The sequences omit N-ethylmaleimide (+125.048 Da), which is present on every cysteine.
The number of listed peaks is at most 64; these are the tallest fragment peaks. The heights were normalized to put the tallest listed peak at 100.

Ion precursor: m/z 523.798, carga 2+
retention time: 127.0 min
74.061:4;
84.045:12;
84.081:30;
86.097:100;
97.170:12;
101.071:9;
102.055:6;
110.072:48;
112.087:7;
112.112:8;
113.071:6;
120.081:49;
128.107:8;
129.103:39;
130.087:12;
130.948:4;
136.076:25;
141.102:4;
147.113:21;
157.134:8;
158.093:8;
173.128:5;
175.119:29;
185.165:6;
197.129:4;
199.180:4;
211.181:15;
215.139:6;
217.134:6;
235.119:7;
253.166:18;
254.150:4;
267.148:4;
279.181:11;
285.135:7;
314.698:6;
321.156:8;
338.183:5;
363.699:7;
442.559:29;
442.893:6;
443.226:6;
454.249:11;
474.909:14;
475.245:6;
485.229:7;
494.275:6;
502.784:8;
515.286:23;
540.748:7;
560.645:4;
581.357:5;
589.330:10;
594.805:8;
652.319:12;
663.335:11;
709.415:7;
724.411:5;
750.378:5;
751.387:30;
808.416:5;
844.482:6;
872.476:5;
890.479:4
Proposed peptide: (+26)-IRVWQYR (75%)
Measured neutral mass: 1045.581 Da
Interpreted peaks:
* 175.119 = y1
* 338.183 = y2
* 652.319 = y4
* 751.387 = y5
* 454.249 = y6++
* 581.357 = b4
* 709.415 = b5
* 872.476 = b6
* 158.093 = y1-NH3
* 321.156 = y2-NH3
* 279.181 = b2-NH3
* 112.112 = a1
* 844.482 = a6
* 515.286 = prec-NH3++
* 84.045 = imm. Q-NH3
* 86.097 = imm. L/I
* 101.071 = imm. Q
* 112.087 = imm. R-NH3
* 136.076 = imm. Y

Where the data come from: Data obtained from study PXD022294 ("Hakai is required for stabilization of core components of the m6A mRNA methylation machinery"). Biological source: Drosophila melanogaster. Sample conditions: strain: S2R+; material: cells; genotype: control knockdown (lacZ dsRNA). Protease for the digest: trypsin. Fragmentation by HCD; spectra measured on Q Exactive Plus.